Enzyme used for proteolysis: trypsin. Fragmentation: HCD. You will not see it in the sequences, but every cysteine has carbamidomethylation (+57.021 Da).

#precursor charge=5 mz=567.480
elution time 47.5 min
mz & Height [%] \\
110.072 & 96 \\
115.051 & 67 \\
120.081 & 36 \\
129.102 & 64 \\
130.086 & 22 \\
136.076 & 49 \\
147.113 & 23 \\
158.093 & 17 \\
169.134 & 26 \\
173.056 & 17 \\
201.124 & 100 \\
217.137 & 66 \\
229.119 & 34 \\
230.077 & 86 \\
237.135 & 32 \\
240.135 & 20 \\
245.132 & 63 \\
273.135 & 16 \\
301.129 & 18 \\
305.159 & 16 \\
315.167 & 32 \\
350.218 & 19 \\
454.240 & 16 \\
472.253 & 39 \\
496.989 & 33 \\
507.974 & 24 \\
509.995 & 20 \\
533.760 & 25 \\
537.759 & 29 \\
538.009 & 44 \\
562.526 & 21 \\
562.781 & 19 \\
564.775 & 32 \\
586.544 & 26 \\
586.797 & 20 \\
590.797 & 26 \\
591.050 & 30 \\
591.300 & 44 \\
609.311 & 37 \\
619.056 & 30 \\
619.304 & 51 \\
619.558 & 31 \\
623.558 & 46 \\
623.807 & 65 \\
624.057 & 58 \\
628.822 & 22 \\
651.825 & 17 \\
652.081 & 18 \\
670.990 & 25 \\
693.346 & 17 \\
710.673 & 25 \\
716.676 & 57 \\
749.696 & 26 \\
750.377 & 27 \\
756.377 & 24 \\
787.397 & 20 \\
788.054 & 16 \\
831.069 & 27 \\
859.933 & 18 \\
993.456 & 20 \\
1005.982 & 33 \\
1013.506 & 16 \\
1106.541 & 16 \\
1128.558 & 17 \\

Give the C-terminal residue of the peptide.
Lysine, K.

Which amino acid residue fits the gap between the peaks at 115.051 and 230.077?
The distance between the peaks is 115.026, which fits the residue mass of aspartate (D), 115.027.

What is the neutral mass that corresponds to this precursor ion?
2832.364 Da, obtained as 5 × (m/z − 1.00728).

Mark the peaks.
- 147.113: y1
- 472.253: y4
- 609.311: y5
- 305.159: y5 2+
- 756.377: y6
- 1013.506: y9
- 1128.558: y10
- 564.775: y10 2+
- 628.822: y11 2+
- 693.346: y12 2+
- 859.933: y15 2+
- 1005.982: y17 2+
- 670.990: y17 3+
- 716.676: y18 3+
- 749.696: y19 3+
- 787.397: y20 3+
- 831.069: y21 3+
- 115.051: b2
- 230.077: b3
- 788.054: b21 3+
- 129.102: y1-H2O
- 130.086: y1-NH3
- 454.240: y4-H2O
- 591.300: y5-H2O
- 173.056: internal GD
- 201.124: internal SL
- 217.137: internal LM-CO
- 229.119: internal DL
- 237.135: internal VH
- 245.132: internal LM
- 273.135: internal HY-CO
- 301.129: internal HY
- 350.218: internal LVH
- 110.072: imm H
- 120.081: imm F
- 136.076: imm Y

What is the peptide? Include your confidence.
GGDLMLVHYEGYLEKDGSLFHSTHK (0.99)

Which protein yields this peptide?
Peptidyl-prolyl cis-trans isomerase FKBP14 (FKBP14, Q9NWM8), residues 44 to 68.

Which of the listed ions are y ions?
y1, y4, y5, y6, y9, y10, y11, y12, y15, y17, y18, y19, y20 and y21.

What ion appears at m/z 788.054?
The peak at m/z 788.054 is the ion b21 3+, which here means the first 21 residues (GGDLMLVHYEGYLEKDGSLFH), charge 3+.

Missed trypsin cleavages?
It contains 1, located after K15.